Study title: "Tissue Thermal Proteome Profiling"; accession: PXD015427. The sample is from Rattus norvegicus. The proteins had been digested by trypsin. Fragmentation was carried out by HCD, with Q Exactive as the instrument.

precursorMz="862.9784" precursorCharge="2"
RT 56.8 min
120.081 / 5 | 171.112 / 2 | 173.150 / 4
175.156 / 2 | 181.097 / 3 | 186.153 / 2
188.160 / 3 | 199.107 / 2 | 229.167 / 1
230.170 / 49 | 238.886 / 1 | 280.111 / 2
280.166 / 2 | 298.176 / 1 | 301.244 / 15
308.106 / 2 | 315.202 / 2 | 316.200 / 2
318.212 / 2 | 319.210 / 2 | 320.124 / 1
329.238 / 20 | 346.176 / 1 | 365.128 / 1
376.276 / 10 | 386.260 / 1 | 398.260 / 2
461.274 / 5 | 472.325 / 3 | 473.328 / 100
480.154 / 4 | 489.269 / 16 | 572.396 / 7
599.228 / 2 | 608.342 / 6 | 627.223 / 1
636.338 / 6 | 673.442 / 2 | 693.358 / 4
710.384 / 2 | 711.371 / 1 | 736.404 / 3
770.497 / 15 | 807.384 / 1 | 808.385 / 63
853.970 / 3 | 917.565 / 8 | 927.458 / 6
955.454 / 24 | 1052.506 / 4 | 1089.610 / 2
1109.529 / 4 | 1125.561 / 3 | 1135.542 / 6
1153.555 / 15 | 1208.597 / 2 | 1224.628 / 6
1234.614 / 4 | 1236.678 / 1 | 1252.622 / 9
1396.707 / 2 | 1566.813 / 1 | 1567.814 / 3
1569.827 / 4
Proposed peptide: (tmt)-VC(cam)FGDFPTVPK(tmt) (prob. 99%)
PTMs: a TMT 6/10/11-plex tag on the N-terminus, carbamidomethylation on C2 and a TMT 6/10/11-plex tag on K11
Theoretical neutral mass: 1723.9373 Da
Precursor mass error: +2.9 ppm
Share of listed intensity explained: 90%
Organism: Rattus norvegicus
Measured neutral mass: 1723.942 Da
Order not shown by the fragments: none
Identified fragments:
120.081: imm. F
171.112: int(PT-CO)
181.097: int(PT-H2O)
199.107: int(PT)
230.170: intact tag
280.111: int(C(cam)F-CO)
280.166: int(PTV-H2O)
298.176: int(PTV)
301.244: a1
308.106: int(C(cam)F)
320.124: int(FGD)
329.238: b1
346.176: int(FPT)
365.128: int(C(cam)FG)
376.276: y1
461.274: a2
473.328: y2
480.154: int(C(cam)FGD)
489.269: b2
572.396: y3
608.342: a3
636.338: b3
673.442: y4
693.358: b4
770.497: y5
808.385: b5
853.970: prec-H2O++
917.565: y6
927.458: a6
955.454: b6
1052.506: b7
1089.610: y8
1125.561: a8
1135.542: b8-H2O
1153.555: b8
1224.628: a9
1234.614: b9-H2O
1236.678: y9
1252.622: b9
1396.707: y10